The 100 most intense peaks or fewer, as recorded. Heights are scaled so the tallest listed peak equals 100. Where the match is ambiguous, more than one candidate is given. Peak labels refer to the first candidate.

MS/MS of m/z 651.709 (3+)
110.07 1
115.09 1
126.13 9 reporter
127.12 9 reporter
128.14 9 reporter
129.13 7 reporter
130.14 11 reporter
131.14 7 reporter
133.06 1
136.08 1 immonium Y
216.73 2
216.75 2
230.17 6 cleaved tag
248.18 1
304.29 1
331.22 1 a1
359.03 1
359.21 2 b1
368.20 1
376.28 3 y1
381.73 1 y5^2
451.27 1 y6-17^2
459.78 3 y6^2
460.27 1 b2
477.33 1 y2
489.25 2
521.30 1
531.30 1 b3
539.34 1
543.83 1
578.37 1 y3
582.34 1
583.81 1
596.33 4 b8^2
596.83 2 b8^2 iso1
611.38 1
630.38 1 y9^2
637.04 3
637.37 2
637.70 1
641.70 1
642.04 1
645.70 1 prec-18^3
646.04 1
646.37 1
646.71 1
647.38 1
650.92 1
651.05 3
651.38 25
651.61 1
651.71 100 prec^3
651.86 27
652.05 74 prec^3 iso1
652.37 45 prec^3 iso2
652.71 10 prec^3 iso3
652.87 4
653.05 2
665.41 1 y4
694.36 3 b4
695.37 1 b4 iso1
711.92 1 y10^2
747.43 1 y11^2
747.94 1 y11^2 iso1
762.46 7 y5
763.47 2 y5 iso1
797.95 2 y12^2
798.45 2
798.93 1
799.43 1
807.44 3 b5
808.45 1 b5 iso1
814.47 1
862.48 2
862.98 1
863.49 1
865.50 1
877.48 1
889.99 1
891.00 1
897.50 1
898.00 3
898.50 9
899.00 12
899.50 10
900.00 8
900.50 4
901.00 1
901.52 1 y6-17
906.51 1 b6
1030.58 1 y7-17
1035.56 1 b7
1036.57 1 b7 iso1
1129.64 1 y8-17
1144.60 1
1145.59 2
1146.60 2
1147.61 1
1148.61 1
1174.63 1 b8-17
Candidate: (tmt)-ETAYIVERPSTTK(tmt) - high
Modified residues: a TMT 6/10/11-plex tag on the N-terminus and a TMT 6/10/11-plex tag on K13; Chemical formula: C81[13C]8H147N19[15N]2O27; Intensity explained: 69%; Bond coverage: 12 of 12; Observed mass: 1952.105 Da

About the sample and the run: Material from Rattus norvegicus was analysed. Recorded for this sample: material: adenohypophysis; multiplexed conditions: negative control and GnRH (gonadorelin) treated. Digest: trypsin. Fragment spectra were generated by HCD and measured on Q Exactive HF.